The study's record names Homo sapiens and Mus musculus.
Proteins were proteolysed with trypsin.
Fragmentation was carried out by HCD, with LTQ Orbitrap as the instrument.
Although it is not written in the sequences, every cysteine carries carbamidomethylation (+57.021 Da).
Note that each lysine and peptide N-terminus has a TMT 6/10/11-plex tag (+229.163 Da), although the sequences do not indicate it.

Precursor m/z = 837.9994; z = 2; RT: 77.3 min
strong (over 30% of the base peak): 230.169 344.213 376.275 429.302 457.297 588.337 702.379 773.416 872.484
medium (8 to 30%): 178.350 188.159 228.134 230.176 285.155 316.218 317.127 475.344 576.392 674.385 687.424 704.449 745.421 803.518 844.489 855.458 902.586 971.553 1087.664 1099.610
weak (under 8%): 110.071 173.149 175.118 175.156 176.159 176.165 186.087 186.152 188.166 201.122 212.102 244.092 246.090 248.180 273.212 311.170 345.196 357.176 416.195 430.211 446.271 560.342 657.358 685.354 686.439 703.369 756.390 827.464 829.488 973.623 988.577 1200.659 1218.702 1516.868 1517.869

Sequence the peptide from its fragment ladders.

The neutral mass is 1673.984 Da for the 2+ precursor at m/z 837.9994.

Series: y; read from: C-terminus; start: water plus a proton (19.018):
y1 376.275: +357.257 = K(+229.16)
y2 475.344: +99.069 = V
y3 576.392: +101.048 = T
y4 704.449: +128.057 = Q
y5 803.518: +99.069 = V
y6 902.586: +99.068 = V
y7 973.623: +71.037 = A
y8 1087.664: +114.041 = N
y9 1218.702: +131.038 = M
Remaining mass between the last y ion and MH+: 456.29 = tentatively A + R, or L/I + N, or Q + V, after taking off the terminal +229.16, order unknown

b-ion ladder, read starting at the N-terminus, from a single proton (1.007):
b1 344.213: +343.206 = N with the terminal +229.16
b2 457.297: +113.084 = L/I
b3 588.337: +131.040 = M
b4 702.379: +114.042 = N
b5 773.416: +71.037 = A
b6 872.484: +99.068 = V
b7 971.553: +99.069 = V
b8 1099.610: +128.057 = Q
b9 1200.659: +101.049 = T
Delta (MH+ - H2O - last b): 456.32 = tentatively K(+229.16) + V, order unknown

The match is NLMNAVVQTVK (calculated mass 1673.990 Da). Caveat: nothing in these steps tells L from I.

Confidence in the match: 0.99
Matched peaks:
* 186.087 = internal NA
* 201.122 = internal TV
* 228.134 = internal VQ
* 230.169 = whole tag
* 246.090 = internal MN
* 285.155 = internal NAV
* 316.218 = a1+
* 317.127 = internal MNA
* 344.213 = b1+
* 376.275 = y1+
* 416.195 = internal MNAV
* 429.302 = a2+
* 430.211 = internal LMNA
* 457.297 = b2+
* 475.344 = y2+
* 560.342 = a3+
* 576.392 = y3+
* 588.337 = b3+
* 674.385 = a4+
* 685.354 = b4-NH3+
* 686.439 = y4-H2O+
* 687.424 = y4-NH3+
* 702.379 = b4+
* 704.449 = y4+
* 745.421 = a5+
* 756.390 = b5-NH3+
* 773.416 = b5+
* 803.518 = y5+
* 829.488 = precursor-NH3++
* 844.489 = a6+
* 855.458 = b6-NH3+
* 872.484 = b6+
* 902.586 = y6+
* 971.553 = b7+
* 973.623 = y7+
* 1087.664 = y8+
* 1099.610 = b8+
* 1200.659 = b9+
* 1218.702 = y9+